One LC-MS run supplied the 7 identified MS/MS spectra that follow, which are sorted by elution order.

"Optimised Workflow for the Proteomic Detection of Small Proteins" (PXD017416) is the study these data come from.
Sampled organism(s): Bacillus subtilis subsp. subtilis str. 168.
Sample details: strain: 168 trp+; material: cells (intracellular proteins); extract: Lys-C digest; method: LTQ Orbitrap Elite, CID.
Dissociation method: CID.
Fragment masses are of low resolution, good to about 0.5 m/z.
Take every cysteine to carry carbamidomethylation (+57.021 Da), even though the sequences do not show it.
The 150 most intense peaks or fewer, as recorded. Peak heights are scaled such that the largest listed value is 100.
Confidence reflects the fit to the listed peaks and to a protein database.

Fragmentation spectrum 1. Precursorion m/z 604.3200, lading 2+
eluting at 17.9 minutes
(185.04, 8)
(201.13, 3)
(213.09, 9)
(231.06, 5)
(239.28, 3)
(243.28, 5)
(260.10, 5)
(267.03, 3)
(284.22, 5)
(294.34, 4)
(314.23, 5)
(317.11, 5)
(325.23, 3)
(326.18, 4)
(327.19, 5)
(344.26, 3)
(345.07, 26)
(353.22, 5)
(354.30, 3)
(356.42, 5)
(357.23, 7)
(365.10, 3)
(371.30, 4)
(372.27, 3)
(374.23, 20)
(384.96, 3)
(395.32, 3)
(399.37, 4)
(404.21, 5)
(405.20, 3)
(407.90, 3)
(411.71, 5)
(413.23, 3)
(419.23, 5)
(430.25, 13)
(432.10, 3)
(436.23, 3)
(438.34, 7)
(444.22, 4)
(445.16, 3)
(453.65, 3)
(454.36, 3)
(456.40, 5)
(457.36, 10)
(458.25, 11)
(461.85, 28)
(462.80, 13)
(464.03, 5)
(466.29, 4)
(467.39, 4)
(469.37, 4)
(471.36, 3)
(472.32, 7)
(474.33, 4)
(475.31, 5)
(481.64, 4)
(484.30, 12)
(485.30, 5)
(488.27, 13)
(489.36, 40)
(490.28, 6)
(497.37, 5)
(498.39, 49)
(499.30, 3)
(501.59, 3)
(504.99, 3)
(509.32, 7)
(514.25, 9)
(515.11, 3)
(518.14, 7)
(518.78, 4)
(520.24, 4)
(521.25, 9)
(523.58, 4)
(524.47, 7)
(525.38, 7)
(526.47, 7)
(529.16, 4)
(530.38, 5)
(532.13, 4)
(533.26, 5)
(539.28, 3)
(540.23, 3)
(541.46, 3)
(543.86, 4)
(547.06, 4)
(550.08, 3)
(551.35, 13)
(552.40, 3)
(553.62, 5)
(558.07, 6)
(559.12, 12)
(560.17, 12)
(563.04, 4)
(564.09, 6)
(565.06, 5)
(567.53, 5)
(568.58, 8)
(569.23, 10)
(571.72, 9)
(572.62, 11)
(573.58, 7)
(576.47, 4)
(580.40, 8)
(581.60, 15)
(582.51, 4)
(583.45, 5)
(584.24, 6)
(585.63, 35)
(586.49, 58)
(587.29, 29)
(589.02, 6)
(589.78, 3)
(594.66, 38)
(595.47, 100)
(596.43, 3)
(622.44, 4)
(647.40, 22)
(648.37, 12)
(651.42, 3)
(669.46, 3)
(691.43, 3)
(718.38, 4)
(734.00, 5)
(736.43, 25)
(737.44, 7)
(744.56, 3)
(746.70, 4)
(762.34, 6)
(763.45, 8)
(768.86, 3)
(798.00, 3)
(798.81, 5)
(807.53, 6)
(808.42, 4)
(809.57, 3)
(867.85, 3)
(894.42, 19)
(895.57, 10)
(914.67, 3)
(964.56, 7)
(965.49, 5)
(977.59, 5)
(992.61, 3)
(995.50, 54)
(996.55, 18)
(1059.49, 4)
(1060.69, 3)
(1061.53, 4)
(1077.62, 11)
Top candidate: LVTSANTGGIM(+15.99)K, strong
Explained peaks:
521.25,y5
622.44,y6 +T
736.43,y7 +N
807.53,y8 +A
894.42,y9 +S
995.50,y10 +T
498.39,y10^2
213.09,b2 +LV
314.23,b3 +T
472.32,b5 +SA
586.49,b6 +N
1061.53,b11
489.36,y10-H2O^2
1077.62,y11-NH3
454.36,b5-H2O
569.23,b6-NH3
595.47,precursor-H2O^2
587.29,b6 M+1
737.44,y7 M+1
808.42,y8 M+1
895.57,y9 M+1
996.55,y10 M+1

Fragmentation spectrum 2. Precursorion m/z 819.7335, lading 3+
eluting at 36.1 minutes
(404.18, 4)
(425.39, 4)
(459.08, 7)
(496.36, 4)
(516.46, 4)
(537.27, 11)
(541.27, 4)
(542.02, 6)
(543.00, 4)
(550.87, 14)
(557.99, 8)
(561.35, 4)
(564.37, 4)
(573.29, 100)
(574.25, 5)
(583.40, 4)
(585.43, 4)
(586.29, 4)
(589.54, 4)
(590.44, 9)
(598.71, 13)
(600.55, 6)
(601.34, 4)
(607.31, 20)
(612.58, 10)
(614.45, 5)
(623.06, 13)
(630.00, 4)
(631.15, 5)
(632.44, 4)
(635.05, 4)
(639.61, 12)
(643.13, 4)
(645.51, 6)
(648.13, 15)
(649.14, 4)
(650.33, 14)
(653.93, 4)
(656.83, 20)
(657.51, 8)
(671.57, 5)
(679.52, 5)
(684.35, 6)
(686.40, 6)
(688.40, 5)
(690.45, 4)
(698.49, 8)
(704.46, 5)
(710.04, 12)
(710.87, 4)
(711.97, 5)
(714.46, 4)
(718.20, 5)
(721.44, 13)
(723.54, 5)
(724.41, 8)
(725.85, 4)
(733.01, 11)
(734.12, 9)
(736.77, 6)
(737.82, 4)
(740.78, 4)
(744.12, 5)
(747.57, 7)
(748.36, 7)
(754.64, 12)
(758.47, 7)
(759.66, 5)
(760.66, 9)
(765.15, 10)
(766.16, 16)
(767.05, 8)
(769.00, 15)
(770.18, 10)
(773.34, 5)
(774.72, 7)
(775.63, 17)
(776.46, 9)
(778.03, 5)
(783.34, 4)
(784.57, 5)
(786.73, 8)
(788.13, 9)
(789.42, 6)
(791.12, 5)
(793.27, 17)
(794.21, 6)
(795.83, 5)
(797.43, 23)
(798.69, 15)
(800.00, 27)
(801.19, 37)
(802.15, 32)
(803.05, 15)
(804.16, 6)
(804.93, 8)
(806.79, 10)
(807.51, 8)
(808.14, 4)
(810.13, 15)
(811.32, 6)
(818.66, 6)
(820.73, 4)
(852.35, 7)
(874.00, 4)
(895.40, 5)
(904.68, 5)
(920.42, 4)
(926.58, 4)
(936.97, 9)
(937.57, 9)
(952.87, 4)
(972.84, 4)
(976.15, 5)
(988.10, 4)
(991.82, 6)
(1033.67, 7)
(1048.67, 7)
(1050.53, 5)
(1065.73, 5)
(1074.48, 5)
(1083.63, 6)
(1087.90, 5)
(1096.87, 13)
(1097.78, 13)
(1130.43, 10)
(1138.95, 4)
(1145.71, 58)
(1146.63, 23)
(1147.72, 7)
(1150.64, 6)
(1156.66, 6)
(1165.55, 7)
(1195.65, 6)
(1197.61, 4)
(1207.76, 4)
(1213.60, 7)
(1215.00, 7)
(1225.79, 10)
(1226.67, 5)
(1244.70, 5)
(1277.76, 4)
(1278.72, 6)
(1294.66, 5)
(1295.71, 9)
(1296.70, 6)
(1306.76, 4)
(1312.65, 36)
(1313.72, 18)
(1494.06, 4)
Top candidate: ANNNSGNSNNLLVPGAAQAIDQM(+15.99)K, strong
Explained peaks:
537.27,y4
650.33,y5 +I
721.44,y6 +A
920.42,y8 +AQ
1048.67,y10 +GA
1145.71,y11 +P
573.29,y11^2
1244.70,y12 +V
623.06,y12^2
793.27,y15^2 +NLL
1213.60,b12
607.31,b12^2
1312.65,b13 +V
656.83,b13^2
648.13,b13-H2O^2
760.66,b16-H2O^2
1146.63,y11 M+1
1313.72,b13 M+1

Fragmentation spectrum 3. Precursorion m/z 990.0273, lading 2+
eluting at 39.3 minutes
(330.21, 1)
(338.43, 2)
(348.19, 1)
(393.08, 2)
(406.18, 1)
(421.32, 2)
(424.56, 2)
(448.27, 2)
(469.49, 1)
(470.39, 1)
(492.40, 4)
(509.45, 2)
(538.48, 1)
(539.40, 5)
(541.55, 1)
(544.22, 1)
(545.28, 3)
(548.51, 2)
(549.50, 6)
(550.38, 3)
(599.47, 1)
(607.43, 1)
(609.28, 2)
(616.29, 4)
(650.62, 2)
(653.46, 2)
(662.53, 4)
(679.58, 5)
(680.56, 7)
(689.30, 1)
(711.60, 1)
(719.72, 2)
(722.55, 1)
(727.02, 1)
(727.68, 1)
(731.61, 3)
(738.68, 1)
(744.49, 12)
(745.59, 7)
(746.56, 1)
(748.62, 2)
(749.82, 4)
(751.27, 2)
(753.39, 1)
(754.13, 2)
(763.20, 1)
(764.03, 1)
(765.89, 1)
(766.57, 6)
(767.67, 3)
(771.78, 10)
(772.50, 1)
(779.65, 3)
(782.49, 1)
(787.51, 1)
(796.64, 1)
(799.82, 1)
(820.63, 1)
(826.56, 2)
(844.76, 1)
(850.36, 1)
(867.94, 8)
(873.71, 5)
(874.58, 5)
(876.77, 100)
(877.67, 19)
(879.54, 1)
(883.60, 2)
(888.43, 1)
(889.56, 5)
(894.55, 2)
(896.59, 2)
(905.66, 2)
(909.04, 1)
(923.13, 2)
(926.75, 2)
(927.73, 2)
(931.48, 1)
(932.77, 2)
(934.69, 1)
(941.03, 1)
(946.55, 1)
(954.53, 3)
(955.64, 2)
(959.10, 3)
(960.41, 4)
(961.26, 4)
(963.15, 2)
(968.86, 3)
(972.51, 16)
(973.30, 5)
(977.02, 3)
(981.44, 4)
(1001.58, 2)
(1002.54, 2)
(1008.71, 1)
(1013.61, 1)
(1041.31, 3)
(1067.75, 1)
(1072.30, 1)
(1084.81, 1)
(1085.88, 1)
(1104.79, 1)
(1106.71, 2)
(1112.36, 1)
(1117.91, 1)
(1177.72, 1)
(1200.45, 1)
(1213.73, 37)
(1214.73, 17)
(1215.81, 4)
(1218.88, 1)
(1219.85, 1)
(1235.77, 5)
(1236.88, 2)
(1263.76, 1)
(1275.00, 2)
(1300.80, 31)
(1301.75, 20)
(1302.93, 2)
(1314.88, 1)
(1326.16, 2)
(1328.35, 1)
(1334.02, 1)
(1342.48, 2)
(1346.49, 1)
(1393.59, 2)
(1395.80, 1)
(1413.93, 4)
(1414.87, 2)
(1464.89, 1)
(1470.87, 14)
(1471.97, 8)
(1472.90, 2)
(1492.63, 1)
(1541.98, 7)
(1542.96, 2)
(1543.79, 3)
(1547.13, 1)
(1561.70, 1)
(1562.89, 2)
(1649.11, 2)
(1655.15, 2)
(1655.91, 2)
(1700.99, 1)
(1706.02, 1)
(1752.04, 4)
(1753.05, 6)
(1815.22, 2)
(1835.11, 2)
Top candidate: QVPIAGLSPDQEPSAASLAK, very strong
Explained peaks:
744.49,y8
873.71,y9 +E
1213.73,y12 +PDQ
1300.80,y13 +S
1413.93,y14 +L
1470.87,y15 +G
1541.98,y16 +A
771.78,y16^2
1752.04,y18 +PI
876.77,y18^2
509.45,b5
679.58,b7 +GL
766.57,b8 +S
1106.71,b11 +PDQ
1235.77,b12 +E
421.32,b4-NH3
492.40,b5-NH3
548.51,b6-H2O
549.50,b6-NH3
662.53,b7-NH3
748.62,b8-H2O
550.38,b6-NH3 M+1
745.59,y8 M+1
767.67,b8 M+1
1214.73,y12 M+1
1236.88,b12 M+1
1301.75,y13 M+1
1414.87,y14 M+1
1471.97,y15 M+1
1542.96,y16 M+1

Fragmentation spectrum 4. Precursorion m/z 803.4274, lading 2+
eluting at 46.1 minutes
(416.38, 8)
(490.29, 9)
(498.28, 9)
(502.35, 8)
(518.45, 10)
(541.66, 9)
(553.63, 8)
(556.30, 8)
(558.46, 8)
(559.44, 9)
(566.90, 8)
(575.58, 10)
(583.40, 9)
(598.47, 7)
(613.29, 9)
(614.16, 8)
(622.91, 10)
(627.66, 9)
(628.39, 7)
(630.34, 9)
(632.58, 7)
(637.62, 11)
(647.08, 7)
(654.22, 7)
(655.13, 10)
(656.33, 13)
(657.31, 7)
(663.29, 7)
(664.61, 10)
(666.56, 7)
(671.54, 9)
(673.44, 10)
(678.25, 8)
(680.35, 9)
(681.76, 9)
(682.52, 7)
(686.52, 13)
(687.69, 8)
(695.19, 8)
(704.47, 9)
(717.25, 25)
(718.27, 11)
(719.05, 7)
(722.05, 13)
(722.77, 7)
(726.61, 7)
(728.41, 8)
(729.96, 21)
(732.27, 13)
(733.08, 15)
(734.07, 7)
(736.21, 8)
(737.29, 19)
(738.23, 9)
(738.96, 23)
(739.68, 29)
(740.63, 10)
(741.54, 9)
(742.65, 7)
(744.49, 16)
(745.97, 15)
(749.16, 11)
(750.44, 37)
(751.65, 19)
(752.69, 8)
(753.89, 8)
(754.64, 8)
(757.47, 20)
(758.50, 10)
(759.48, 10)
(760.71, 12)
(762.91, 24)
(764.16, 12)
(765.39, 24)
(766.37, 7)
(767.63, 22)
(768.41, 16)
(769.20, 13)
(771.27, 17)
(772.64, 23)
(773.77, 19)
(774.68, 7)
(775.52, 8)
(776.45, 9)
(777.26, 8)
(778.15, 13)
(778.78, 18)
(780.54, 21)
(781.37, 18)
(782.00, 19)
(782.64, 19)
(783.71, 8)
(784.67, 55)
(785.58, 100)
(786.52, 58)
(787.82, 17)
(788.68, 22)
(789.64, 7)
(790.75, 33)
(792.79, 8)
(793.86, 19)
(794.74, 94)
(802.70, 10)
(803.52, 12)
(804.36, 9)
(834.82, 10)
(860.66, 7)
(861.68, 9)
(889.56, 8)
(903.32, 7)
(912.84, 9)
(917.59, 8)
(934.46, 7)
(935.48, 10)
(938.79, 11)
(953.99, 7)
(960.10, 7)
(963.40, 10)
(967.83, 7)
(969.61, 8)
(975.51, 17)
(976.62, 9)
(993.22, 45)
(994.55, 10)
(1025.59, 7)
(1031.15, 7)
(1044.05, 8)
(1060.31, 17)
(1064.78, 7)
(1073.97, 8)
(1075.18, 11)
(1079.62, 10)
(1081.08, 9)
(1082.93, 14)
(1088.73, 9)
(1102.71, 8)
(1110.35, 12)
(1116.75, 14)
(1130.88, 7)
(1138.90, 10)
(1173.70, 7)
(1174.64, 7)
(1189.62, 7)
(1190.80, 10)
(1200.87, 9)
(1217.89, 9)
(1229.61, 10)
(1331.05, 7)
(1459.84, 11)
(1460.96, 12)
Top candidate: EVRIDENIFTLEK, very strong
Explained peaks:
490.29,y4
750.44,y6 +IF
993.22,y8 +EN
498.28,b4
613.29,b5 +D
969.61,b8 +ENI
1189.62,a10
1459.84,b12 or y12-NH3
794.74,precursor-H2O^2

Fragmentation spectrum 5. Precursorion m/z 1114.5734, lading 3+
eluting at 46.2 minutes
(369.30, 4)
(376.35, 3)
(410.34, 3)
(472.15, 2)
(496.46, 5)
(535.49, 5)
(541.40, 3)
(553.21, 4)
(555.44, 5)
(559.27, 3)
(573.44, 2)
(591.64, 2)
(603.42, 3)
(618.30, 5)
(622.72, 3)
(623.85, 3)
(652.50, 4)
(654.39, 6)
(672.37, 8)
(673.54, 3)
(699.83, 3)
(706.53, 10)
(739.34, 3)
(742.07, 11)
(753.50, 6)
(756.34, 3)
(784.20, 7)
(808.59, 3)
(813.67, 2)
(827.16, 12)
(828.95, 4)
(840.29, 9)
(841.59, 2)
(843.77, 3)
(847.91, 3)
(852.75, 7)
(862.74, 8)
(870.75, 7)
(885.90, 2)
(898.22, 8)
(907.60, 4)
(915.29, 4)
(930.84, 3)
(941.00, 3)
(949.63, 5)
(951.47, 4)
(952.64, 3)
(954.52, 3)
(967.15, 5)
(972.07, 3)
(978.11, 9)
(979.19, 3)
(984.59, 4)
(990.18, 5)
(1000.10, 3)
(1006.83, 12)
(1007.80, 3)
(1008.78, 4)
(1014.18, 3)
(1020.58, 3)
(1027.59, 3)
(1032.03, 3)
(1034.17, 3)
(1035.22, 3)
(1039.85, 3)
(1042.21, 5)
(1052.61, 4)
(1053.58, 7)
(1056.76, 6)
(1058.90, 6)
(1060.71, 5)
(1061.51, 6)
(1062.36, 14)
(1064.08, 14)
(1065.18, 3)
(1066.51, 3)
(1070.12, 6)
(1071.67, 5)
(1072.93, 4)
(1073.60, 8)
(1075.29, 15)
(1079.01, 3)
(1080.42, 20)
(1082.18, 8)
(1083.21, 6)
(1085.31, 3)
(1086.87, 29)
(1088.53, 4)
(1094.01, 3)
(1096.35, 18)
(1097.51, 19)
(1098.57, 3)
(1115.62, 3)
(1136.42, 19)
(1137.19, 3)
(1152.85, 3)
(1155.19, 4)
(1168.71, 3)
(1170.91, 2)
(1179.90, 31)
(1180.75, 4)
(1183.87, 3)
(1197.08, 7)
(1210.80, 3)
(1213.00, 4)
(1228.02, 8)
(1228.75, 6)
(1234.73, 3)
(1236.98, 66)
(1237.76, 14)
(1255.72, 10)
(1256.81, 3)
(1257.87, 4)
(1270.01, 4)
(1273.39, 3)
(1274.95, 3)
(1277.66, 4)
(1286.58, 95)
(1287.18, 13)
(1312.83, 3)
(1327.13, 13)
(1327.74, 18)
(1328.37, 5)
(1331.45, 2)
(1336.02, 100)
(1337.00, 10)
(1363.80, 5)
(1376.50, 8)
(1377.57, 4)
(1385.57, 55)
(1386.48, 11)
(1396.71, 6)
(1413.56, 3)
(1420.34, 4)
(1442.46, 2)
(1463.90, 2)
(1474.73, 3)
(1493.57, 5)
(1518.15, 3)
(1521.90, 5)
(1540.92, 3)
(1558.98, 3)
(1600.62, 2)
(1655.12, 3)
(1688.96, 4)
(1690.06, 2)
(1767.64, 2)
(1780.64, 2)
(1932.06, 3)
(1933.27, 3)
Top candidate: AEGTTLVVVNSVCGCAAGLARPAATQAVLQNDK, very strong
Explained peaks:
1255.72,y12
706.53,y13^2 +R
742.07,y14^2 +A
827.16,y16^2 +GL
898.22,y18^2 +AA
978.11,y19^2 +C
1006.83,y20^2 +G
1086.87,y21^2 +C
1136.42,y22^2 +V
1179.90,y23^2 +S
1236.98,y24^2 +N
1286.58,y25^2 +V
1336.02,y26^2 +V
1385.57,y27^2 +V
672.37,b7
984.59,b10 +VVN
1071.67,b11 +S
1376.50,y27-H2O^2
1228.02,y24-H2O^2 or y24-NH3^2
1327.13,y26-NH3^2 or y26-H2O^2
673.54,b7 M+1
1256.81,y12 M+1

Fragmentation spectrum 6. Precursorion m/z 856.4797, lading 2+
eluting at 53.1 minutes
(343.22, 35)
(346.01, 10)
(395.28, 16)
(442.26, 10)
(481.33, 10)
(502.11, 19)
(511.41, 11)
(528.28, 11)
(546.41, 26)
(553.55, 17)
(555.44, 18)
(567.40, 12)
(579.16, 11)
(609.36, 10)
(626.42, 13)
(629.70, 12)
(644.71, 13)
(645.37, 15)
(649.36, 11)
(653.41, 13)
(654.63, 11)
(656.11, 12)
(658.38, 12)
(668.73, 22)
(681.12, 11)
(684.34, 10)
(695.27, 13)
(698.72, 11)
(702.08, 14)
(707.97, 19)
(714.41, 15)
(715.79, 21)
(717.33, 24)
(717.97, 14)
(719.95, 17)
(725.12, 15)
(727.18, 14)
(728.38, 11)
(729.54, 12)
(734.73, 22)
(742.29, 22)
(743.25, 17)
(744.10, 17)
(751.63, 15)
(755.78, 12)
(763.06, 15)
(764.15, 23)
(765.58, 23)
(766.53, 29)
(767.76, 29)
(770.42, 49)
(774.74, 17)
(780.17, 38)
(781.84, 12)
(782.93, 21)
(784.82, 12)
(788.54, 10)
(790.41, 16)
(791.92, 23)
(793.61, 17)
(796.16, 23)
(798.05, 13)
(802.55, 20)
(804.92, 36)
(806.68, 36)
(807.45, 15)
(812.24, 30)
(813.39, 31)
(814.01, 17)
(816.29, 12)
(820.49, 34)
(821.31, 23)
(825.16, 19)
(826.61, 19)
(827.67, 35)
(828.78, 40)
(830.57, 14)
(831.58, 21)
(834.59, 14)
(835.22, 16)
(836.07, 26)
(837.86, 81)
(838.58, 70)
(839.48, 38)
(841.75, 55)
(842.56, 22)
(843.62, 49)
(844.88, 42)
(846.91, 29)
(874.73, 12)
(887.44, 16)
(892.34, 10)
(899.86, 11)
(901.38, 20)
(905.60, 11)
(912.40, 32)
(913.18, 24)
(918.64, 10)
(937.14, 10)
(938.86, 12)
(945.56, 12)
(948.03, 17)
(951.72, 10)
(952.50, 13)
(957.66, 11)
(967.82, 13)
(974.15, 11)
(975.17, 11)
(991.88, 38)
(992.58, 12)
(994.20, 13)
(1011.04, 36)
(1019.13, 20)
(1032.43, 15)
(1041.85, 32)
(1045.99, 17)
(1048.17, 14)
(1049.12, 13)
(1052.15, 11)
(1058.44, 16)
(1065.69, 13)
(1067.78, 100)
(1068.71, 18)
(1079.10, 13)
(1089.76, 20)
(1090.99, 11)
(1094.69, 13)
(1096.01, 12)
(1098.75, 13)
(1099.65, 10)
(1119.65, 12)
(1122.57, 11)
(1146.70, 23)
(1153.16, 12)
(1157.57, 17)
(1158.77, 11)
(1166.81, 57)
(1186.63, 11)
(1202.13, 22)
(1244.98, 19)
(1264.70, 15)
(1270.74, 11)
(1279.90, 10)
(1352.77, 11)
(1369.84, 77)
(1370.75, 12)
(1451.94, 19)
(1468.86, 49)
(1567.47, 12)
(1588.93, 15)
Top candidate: DSTELVGNEIVLVVPK, very strong
Explained peaks:
343.22,y3 +VPK
555.44,y5 +LV
767.76,y7 +IV
1067.78,y10 +GNE
1166.81,y11 +V
1279.90,y12 +L
546.41,b5
645.37,b6 +V
945.56,b9 +GNE
1157.57,b11 +IV
1270.74,b12 +L
1369.84,b13 +V
1468.86,b14 +V
528.28,b5-H2O
684.34,b7-H2O
1352.77,b13-NH3
1068.71,y10 M+1
1158.77,b11 M+1
1370.75,b13 M+1

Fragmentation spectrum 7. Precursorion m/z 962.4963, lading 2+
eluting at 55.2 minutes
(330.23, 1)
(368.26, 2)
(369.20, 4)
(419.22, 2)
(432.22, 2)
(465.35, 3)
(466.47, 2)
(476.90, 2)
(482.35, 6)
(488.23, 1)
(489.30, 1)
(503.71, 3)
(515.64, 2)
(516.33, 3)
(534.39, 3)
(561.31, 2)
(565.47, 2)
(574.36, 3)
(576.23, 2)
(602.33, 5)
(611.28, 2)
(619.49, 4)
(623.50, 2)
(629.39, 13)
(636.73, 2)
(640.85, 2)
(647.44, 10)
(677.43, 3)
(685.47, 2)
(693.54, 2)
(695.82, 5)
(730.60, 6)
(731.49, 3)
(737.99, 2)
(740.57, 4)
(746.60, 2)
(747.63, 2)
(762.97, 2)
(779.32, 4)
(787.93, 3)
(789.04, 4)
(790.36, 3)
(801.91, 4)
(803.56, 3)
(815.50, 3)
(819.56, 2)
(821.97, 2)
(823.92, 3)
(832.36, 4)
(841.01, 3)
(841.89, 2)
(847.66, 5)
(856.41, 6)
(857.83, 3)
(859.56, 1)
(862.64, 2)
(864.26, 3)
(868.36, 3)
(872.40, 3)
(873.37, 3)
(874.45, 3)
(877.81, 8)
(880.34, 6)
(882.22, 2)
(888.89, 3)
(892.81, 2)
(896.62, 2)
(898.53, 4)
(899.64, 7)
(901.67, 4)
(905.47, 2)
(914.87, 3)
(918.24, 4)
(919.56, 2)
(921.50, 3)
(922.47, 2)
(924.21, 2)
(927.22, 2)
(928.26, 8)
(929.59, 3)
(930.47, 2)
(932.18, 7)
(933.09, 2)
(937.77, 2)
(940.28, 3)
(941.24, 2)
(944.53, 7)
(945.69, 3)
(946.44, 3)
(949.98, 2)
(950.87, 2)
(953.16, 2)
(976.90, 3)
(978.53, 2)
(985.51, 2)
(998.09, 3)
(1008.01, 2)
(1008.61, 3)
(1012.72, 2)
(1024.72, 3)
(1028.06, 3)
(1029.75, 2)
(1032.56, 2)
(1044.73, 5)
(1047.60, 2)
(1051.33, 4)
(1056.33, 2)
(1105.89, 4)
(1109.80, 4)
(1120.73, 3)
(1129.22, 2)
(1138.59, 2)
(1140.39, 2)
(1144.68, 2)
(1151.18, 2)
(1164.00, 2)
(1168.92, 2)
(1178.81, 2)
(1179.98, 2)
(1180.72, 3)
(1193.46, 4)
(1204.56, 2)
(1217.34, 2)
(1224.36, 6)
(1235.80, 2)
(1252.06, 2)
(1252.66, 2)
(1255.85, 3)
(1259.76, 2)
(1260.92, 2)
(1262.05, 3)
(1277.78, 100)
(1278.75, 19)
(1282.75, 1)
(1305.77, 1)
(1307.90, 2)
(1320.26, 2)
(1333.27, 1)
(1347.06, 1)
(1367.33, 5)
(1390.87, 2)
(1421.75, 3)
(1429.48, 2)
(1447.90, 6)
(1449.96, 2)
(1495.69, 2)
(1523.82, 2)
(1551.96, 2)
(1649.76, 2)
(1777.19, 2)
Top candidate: IFSEGLPATMFGVADIQK, very strong
Explained peaks:
574.36,y5
730.60,y7 +GV
1008.61,y9 +MF
1180.72,y11 +AT
1277.78,y12 +P
1390.87,y13 +L
1447.90,y14 +G
789.04,y15^2 +E
534.39,b5
647.44,b6 +L
815.50,b8 +PA
1047.60,b10 +TM
1421.75,b14
516.33,b5-H2O
629.39,b6-H2O
898.53,b9-H2O
619.49,a6
731.49,y7 M+1
1278.75,y12 M+1